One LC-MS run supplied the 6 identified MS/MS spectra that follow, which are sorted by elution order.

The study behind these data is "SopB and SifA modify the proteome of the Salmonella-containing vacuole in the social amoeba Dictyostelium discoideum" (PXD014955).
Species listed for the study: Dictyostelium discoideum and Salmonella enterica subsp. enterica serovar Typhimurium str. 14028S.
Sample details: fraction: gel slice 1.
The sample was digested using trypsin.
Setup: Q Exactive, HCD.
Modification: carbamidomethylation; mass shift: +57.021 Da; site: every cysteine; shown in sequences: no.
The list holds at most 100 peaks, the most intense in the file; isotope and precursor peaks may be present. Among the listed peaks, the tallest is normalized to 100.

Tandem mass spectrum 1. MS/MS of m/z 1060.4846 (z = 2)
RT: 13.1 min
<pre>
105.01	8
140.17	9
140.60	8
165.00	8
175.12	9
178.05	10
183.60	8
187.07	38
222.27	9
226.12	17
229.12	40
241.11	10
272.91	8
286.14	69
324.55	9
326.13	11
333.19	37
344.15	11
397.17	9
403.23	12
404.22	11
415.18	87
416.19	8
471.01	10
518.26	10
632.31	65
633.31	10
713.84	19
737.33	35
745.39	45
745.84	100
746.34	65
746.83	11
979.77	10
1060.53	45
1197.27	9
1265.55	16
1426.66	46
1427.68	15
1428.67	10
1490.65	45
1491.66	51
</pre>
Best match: DAVEVDPQNCM[+15.9949]VLNNAGTR isolated at M+1
Match probability: 99%
Chemical formula: C84H139N27O33S2 | Cleavages seen: 11 of 18 | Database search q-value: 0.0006
Fragment annotation: 175.12 y1, 333.19 y3, 404.22 y4, 518.26 y5, 632.31 y6, 745.39 y7, 1265.55 y11, 1490.65 y13, 745.84 y13 2+, 187.07 b2, 286.14 b3, 415.18 b4, 713.84 y13-CH4SO 2+, 737.33 y13-NH3 2+, 397.17 b4-H2O, 226.12 int PQ, 229.12 int VE, 416.19 b4 M+1, 633.31 y6 M+1, 746.34 y13 2+ M+1, 746.83 y13 2+ M+2, 1491.66 y13 M+1

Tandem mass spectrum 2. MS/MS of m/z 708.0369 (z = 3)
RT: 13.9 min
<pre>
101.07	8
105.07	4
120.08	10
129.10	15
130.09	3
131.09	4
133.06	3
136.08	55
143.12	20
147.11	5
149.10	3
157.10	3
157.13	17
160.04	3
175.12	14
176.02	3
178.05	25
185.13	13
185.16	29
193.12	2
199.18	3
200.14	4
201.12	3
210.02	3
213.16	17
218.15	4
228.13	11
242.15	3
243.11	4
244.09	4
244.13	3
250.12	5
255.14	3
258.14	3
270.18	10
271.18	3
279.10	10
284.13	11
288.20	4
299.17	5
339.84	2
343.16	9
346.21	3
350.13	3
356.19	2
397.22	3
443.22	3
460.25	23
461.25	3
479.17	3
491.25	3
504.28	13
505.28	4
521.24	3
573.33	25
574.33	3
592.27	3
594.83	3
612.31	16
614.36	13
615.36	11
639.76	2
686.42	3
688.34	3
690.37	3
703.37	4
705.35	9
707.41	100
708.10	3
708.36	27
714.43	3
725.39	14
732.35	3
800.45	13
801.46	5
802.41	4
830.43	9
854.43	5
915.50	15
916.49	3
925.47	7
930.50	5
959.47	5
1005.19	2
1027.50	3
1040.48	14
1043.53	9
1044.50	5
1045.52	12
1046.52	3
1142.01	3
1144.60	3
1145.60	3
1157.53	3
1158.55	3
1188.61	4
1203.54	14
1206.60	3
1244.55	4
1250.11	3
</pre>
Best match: IANYKDPIYDQNLINQAK isolated at M+1
Match probability: 99%
Chemical formula: C95H149N25O30 | Cleavages seen: 14 of 17 | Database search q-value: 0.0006
Fragment annotation: 147.11 y1, 218.15 y2, 346.21 y3, 460.25 y4, 573.33 y5, 686.42 y6, 800.45 y7, 1043.53 y9, 1206.60 y10, 830.43 y14 2+, 185.13 b2, 299.17 b3, 705.35 b6, 802.41 b7, 915.50 b8, 129.10 y1-H2O, 130.09 y1-NH3, 200.14 y2-H2O, 201.12 y2-NH3, 443.22 y4-NH3, 1188.61 y10-H2O, 157.13 a2, 521.24 int NYKD, 101.07 imm Q, 136.08 imm Y, 574.33 y5 M+1, 801.46 y7 M+1

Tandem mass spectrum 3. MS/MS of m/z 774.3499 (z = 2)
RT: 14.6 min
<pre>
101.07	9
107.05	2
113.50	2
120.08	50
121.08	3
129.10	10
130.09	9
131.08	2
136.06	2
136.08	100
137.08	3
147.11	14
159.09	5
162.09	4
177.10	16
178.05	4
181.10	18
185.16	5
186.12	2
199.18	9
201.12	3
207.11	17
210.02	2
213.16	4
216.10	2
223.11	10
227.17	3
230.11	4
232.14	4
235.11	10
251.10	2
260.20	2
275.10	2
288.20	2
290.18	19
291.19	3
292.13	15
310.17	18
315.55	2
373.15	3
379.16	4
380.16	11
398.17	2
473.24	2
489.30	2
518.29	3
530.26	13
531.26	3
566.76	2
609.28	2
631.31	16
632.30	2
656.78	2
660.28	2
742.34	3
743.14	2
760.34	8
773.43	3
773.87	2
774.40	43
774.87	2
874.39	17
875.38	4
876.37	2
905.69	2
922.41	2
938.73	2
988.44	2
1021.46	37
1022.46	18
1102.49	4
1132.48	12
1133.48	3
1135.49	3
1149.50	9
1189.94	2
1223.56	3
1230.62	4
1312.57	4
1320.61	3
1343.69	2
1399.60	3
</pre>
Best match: FSYQFNETGYYK isolated at M+1
Match probability: 99%
Chemical formula: C74H95N15O22 | Cleavages seen: 11 of 11 | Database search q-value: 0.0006
Fragment annotation: 147.11 y1, 310.17 y2, 473.24 y3, 530.26 y4, 631.31 y5, 760.34 y6, 874.39 y7, 1021.46 y8, 1149.50 y9, 1312.57 y10, 656.78 y10 2+, 1399.60 y11, 235.11 b2, 398.17 b3, 129.10 y1-H2O, 130.09 y1-NH3, 742.34 y6-H2O, 1132.48 y9-NH3, 566.76 y9-NH3 2+, 380.16 b3-H2O, 207.11 a2, 223.11 int SY-CO, 251.10 int SY, 292.13 int YQ, 101.07 imm Q, 120.08 imm F, 136.08 imm Y, 121.08 imm F M+1, 137.08 imm Y M+1, 531.26 y4 M+1, 1022.46 y8 M+1, 1133.48 y9-NH3 M+1

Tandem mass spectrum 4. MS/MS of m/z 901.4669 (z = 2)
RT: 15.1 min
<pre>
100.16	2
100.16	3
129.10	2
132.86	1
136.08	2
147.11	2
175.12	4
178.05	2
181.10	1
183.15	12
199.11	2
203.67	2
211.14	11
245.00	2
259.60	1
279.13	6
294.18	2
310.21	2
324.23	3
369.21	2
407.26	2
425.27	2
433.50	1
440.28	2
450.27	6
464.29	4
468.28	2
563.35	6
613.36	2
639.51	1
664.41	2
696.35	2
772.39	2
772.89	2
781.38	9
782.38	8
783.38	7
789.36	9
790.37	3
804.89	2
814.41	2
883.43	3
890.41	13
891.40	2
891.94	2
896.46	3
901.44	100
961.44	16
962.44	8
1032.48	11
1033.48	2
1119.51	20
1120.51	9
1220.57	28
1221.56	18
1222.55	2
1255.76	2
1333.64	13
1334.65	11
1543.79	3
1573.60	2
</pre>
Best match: VGTPILTSAATGGEAGGWR isolated at M+1
Match probability: 99%
Chemical formula: C78H125N23O26 | Cleavages seen: 9 of 18 | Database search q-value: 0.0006
Fragment annotation: 175.12 y1, 789.36 y8, 890.41 y9, 961.44 y10, 1032.48 y11, 1119.51 y12, 1220.57 y13, 1333.64 y14, 1543.79 y16, 772.39 y16 2+, 468.28 b5, 814.41 y17-NH3 2+, 450.27 b5-H2O, 563.35 b6-H2O, 664.41 b7-H2O, 129.10 a2, 440.28 a5, 181.10 int TP-H2O, 183.15 int PI-CO, 199.11 int TP, 211.14 int PI, 324.23 int PIL, 369.21 int GTPI, 425.27 int TPIL, 772.89 y16 2+ M+1, 891.40 y9 M+1, 962.44 y10 M+1, 1033.48 y11 M+1, 1120.51 y12 M+1, 1334.65 y14 M+1

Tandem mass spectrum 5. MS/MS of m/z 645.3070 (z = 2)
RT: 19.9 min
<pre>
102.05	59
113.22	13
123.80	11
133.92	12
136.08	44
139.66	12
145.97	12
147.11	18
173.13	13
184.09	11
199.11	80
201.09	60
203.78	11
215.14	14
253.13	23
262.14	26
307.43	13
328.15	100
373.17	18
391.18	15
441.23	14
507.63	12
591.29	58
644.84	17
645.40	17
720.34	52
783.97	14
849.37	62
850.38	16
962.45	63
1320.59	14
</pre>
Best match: [+27.9949]-VAELEESLEDK
Match probability: 90%
Chemical formula: C54H88N12O24 | Precursor mass error: -3.1 ppm | Cleavages seen: 8 of 10 | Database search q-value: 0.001
Fragment annotation: 147.11 y1, 262.14 y2, 391.18 y3, 591.29 y5, 720.34 y6, 849.37 y7, 962.45 y8, 199.11 b2, 328.15 b3, 441.23 b4, 373.17 y3-H2O, 201.09 int AE, 102.05 imm E, 850.38 y7 M+1

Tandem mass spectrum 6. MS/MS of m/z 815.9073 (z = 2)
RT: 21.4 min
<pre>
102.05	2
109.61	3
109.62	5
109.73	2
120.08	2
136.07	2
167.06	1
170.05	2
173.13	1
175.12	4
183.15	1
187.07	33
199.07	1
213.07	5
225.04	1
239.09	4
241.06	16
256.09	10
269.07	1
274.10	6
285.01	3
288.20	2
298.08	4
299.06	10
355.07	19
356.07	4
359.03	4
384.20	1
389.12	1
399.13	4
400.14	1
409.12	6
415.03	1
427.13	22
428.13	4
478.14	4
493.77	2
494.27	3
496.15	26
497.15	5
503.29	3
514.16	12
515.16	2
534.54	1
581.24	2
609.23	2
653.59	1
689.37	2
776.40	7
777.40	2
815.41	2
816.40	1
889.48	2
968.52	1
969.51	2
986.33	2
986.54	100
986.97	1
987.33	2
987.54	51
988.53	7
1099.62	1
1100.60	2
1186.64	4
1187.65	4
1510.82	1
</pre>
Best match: CPGESIPLSWNTIR isolated at M+1
Match probability: 99%
Chemical formula: C71H112N20O22S | Cleavages seen: 9 of 13 | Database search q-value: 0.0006
Fragment annotation: 175.12 y1, 288.20 y2, 503.29 y4, 689.37 y5, 776.40 y6, 889.48 y7, 986.54 y8, 493.77 y8 2+, 1099.62 y9, 1186.64 y10, 968.52 y8-H2O, 969.51 y8-NH3, 256.09 int GES-H2O, 274.10 int GES, 102.05 imm E, 777.40 y6 M+1, 987.54 y8 M+1, 1187.65 y10 M+1